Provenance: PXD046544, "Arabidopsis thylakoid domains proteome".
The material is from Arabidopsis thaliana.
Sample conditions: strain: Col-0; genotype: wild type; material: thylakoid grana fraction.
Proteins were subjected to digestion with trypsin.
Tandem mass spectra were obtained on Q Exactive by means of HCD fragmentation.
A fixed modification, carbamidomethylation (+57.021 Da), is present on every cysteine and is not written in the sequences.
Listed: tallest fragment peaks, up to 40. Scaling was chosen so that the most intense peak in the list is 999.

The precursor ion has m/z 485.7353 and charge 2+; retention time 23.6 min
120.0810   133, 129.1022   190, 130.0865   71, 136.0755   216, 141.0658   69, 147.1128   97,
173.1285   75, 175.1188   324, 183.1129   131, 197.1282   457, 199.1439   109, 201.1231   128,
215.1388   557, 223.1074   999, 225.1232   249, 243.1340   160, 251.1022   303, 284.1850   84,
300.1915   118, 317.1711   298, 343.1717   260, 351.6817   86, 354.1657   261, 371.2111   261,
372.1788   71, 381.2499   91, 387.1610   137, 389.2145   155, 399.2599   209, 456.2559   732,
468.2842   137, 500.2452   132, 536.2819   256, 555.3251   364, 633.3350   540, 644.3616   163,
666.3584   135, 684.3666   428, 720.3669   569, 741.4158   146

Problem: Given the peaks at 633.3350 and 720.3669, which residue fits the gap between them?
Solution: The match is serine (S): gap 87.0319, residue mass 87.0320.

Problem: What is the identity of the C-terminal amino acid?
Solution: R (arginine).

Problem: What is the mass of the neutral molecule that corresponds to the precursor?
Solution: 969.456 Da, found by subtracting 1.00728 from the m/z and multiplying the difference by 2.

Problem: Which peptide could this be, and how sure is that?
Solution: SYSPFVDR, 98%

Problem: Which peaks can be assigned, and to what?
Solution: 223.1074 is a2; 720.3669 is y6; 633.3350 is y5; 175.1188 is y1; 251.1022 is b2; 317.1711 is y5++; 536.2819 is y4; 136.0755 is imm Y; 389.2145 is y3; 120.0810 is imm F; 351.6817 is y6-H2O++

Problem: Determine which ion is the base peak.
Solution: Ion a2 is the peak at m/z 223.1074: the first 2 residues (SY), charge 1+, minus CO.